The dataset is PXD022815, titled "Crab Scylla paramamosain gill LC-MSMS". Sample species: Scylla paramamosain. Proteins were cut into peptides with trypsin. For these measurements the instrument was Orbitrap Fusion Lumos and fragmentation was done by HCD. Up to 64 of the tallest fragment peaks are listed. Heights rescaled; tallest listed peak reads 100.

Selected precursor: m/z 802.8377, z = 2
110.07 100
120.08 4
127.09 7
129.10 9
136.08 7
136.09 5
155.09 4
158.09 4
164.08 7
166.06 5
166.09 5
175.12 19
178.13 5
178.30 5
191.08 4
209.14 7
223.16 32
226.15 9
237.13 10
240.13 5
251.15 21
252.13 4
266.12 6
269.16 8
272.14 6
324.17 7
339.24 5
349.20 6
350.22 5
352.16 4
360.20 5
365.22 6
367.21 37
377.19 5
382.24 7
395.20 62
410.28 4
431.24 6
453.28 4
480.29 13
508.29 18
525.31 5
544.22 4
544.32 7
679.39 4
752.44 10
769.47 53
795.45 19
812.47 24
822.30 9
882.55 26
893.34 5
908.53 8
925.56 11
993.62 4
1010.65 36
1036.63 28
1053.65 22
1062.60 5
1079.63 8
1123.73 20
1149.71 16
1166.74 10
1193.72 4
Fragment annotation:
166.09 y(1)+ +F
266.12 b(2)+ +HQ
544.22 b(4)+ +YD
822.30 b(6)+ +YD
893.34 b(7)+ +A
110.07 imm. H
120.08 imm. F
136.08 imm. Y
Top hit: HQYDYDAQTVM(+15.99)AF 0.40; anything else 0.60